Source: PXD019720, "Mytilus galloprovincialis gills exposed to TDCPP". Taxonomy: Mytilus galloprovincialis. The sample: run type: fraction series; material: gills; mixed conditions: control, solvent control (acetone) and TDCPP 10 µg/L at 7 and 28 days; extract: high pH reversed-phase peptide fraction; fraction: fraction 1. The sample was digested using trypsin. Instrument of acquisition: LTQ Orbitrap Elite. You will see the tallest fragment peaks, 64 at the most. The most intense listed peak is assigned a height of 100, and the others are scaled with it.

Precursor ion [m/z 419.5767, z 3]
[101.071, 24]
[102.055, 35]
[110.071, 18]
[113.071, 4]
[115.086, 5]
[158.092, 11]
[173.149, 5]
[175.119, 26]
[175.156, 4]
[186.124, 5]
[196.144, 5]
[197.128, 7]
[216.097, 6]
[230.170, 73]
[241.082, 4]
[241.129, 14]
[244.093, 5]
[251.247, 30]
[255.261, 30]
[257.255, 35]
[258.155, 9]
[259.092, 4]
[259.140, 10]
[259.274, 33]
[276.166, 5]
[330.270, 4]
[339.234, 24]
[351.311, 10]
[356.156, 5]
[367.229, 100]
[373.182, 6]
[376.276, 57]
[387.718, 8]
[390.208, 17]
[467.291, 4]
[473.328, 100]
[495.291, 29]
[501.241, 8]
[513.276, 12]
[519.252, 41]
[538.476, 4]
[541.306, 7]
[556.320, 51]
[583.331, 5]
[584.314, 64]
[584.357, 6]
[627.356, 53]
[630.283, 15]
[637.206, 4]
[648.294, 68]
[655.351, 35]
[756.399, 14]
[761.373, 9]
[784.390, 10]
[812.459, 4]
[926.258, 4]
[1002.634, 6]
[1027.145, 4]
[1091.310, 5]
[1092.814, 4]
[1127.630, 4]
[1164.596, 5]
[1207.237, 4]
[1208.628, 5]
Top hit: TRPASAAEPK(+229.16)
Assignment confidence: almost certain
Chemical formula: C51[13C]4H94N15[15N]O17; Monoisotopic mass: 1255.7087 Da; Share of listed intensity explained: 44%; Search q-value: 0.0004; From protein: Microtubule-associated protein 1 (MGAL_10B001951, A0A8B6FCP0); Protein positions: 1373-1382; Protein's organism: Mytilus galloprovincialis; Neutral mass: 1255.708 Da; Order not fixed by the main ion series: T1-R2, P3-S5
Identified fragments: 376.276 y1, 473.328 y2, 258.155 b2, 513.276 b5, 584.314 b6, 655.351 b7, 784.390 b8, 584.357 y3-H2O, 241.129 b2-NH3, 556.320 a6, 627.356 a7, 756.399 a8, 102.055 immonium E, 230.170 tag ion